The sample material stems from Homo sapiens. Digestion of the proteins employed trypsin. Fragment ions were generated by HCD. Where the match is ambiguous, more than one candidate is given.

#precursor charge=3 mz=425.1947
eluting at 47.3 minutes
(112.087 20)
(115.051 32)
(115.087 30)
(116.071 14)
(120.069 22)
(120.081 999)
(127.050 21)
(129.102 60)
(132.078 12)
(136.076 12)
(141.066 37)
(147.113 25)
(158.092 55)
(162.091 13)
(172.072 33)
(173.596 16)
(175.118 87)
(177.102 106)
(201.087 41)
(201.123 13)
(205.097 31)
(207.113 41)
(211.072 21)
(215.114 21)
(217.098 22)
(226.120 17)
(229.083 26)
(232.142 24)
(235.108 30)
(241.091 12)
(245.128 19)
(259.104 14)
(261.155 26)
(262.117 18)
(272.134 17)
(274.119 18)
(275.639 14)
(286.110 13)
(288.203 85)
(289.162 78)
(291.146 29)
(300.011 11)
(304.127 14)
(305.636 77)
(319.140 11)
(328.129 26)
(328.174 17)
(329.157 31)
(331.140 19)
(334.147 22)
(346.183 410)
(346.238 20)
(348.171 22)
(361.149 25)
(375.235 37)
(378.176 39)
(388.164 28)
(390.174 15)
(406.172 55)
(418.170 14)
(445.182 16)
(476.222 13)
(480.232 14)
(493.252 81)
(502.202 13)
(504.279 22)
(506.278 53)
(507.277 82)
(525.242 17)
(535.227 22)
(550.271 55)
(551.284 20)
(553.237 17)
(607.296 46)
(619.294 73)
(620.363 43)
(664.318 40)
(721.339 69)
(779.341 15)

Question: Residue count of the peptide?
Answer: 15 amino acid residues.

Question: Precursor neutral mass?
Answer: A neutral mass of 1272.562 Da follows from (m/z − 1.00728) × 3.

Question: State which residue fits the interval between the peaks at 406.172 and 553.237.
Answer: For a gap of 147.065, the match is phenylalanine (F), with residue mass 147.068.

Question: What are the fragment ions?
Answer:
- immonium R-NH3, 112.09
- GG internal, 115.05
- immonium F, 120.08
- y1-NH3, 158.09
- GGG internal, 172.07
- y4 2+, 173.60
- y1, 175.12
- GF-CO internal, 177.10
- GF internal, 205.10
- a2, 207.11
- y2-NH3, 215.11
- b2-H2O, 217.10
- y2, 232.14
- b2, 235.11
- SGGG internal, 259.10
- GGF internal, 262.12
- y3-NH3, 272.13
- b3-H2O, 274.12
- y6 2+, 275.64
- y3, 289.16
- GGGF internal, 319.14
- y4-H2O, 328.17
- y4-NH3, 329.16
- b4-H2O, 331.14
- y4, 346.18
- a5, 378.18
- b5-H2O, 388.16
- b5, 406.17
- y5-NH3, 476.22
- y5, 493.25
- a6, 525.24
- b6-H2O, 535.23
- y6, 550.27
- b6, 553.24
- y7, 607.30
- y8, 664.32
- y9, 721.34

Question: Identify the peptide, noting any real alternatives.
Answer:
* FSGGGFGGGGFGGGR	99%

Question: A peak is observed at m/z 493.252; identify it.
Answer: Assignment for m/z 493.252: y5, i.e. the last 5 residues (FGGGR), charge 1+.

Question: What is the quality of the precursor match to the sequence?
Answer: Computed m/z 425.1951, giving -1.0 ppm error.

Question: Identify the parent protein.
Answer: Keratin, type II cytoskeletal 2 epidermal (KRT2, P35908), residues 108 to 122.